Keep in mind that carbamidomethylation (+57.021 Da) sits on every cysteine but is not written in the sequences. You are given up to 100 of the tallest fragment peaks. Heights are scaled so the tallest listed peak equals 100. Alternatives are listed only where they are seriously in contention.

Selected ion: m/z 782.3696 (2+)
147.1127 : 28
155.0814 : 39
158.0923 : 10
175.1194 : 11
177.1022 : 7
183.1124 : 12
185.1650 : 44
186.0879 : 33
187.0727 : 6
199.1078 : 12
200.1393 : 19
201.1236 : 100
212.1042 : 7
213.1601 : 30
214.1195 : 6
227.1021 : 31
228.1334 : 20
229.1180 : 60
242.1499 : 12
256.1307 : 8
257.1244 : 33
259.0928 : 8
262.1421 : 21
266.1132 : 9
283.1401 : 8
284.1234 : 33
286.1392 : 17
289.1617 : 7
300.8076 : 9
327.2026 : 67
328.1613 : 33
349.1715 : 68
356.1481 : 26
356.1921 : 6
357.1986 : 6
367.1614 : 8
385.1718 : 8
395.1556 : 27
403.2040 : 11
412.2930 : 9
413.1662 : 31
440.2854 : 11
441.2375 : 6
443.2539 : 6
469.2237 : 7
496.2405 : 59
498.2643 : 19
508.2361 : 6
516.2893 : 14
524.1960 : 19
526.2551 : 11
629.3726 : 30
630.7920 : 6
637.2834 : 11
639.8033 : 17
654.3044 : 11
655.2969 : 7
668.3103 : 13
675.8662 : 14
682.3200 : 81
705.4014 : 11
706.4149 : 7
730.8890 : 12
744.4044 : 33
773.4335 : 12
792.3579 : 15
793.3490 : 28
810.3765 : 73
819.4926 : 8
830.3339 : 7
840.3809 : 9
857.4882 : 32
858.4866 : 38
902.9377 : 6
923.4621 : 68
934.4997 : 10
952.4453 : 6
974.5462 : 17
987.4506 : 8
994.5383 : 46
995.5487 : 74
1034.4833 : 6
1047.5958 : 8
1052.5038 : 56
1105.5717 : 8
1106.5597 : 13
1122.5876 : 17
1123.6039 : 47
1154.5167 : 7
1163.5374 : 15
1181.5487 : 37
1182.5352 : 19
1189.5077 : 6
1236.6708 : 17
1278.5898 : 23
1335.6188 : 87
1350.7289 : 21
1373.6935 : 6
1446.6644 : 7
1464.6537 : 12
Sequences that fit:
1) VEGPEEIQWFSDK, 99%
Modifications: none
Formula: C71H102N16O24
Share of listed intensity explained: 48%
Protein match: Citramalyl-CoA lyase, mitochondrial (Clybl, Q5I0K3)
Protein positions: 136-148
Measured neutral mass: 1562.725 Da
Assigned peaks:
y1	147.1127
y2	262.1421
y3	349.1715
y4	496.2405
y5	682.3200
y6	810.3765
y7	923.4621
y8	1052.5038
y9	1181.5487
y10	1278.5898
y10++	639.8033
y11	1335.6188
y11++	668.3103
y12	1464.6537
b2	229.1180
b3	286.1392
y6-NH3	793.3490
y9-H2O	1163.5374
y10-H2O++	630.7920
y12-H2O	1446.6644
a2	201.1236
GP internal	155.0814
EG internal	187.0727
PE-CO internal	199.1078
PE internal	227.1021
IQ internal	242.1499
EE internal	259.0928
EGP-H2O internal	266.1132
EGP internal	284.1234
EGPE internal	413.1662
Probable co-eluting peptide: LVNLQHLDLLNNR (2+), giving y1 175.1194, b2 213.1601, y2 289.1617, b3 327.2026, y3 403.2040, b4 440.2854, y4 516.2893, y5 629.3726, b6 705.4014, y6 744.4044, y7 857.4882, y8 994.5383

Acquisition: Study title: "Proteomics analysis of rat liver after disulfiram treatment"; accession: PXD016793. Derived from Rattus norvegicus. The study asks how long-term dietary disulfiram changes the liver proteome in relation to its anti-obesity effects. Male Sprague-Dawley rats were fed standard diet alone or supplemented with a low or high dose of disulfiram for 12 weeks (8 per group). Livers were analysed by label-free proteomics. Sample details: strain: Sprague-Dawley; material: liver; treatment: disulfiram; dose: 100 mg/kg body weight; medium: standard diet; time: 12 weeks. Peptides were generated by digestion with trypsin. Recorded with HCD fragmentation (instrument: Q Exactive).